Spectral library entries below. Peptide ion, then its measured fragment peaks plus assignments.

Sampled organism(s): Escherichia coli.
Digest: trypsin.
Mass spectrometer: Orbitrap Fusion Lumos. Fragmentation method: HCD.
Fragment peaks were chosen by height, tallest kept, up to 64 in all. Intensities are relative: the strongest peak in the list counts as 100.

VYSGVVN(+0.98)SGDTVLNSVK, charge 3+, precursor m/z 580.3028
157.134 8
178.287 48
201.124 10 int(TV)
229.130 22
235.145 51 a2
242.187 12
243.146 9
244.130 16 int(SGV)
249.099 8
263.140 23 b2
279.113 10
343.199 15 int(SGVV)
360.201 14
375.117 12 int(N(+0.98)SGD)
380.734 11 y7²⁺
407.195 12 b4
427.732 12
447.258 21 y4
457.754 8 y9-H2O²⁺
478.269 10 a5
506.263 33 b5
522.961 8
538.932 14
539.266 46
540.748 10
549.590 11
549.923 18
559.634 12
560.343 100 y5
563.769 18
567.322 10
567.789 16 y11²⁺
571.809 17
574.298 21 precursor-H2O³⁺
574.334 12
589.292 16
605.333 22 b6
608.317 11 y12-H2O²⁺
617.323 26 y12²⁺
631.352 9
632.970 8
645.339 29
659.413 36 y6
695.841 9
715.863 9
719.370 23
721.403 14
729.880 18 y15-H2O²⁺
731.876 14
738.887 12 y15²⁺
739.864 16
746.345 11
747.862 21
756.868 16
760.461 29 y7
849.425 35
875.487 15 y8
890.513 9
932.510 33 y9
979.442 11 b10
1062.479 14 b11-H2O
1080.490 15 b11
1116.560 11 y11-H2O
1134.570 22 y11
Est. probability: 95%

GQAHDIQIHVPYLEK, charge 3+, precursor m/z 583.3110
157.134 36
169.061 15 b2-NH3
178.287 62
186.088 32 b2
189.106 14
197.129 10 int(VP)
198.088 13
201.124 28
231.098 19
251.103 47
258.146 14 y2-H2O
261.124 17 int(PY)
272.125 15
276.156 14 y2
329.183 11
374.209 10 int(PYL)
389.241 11 y3
391.167 10
401.216 35
443.247 24 y7²⁺
486.756 23
497.939 12 y12³⁺
500.285 11
500.753 76 b9²⁺
503.252 14 int(PYLE)
521.618 33 y13³⁺
533.274 13
536.289 12
550.288 49 b10²⁺
571.632 17
576.961 25
577.637 25 precursor-NH3³⁺
577.937 27
587.353 27
649.358 100 y5
652.854 30
662.318 11
677.875 13 y11²⁺
680.347 13 b12²⁺
680.848 14 b12²⁺ iso1
688.401 53
697.929 10
709.355 19
733.356 11
734.386 63
736.889 16 b13²⁺
742.413 11
746.405 49 y12²⁺
748.427 43 y6
750.356 26 b7
760.355 15
765.897 22
781.923 53 y13²⁺
793.371 20
801.413 50 b14²⁺
863.440 50 b8
885.487 25 y7
889.448 10
905.403 37
945.333 20
963.344 18
1000.495 10 b9
1034.448 12
1099.569 18 b10
Est. probability: 99%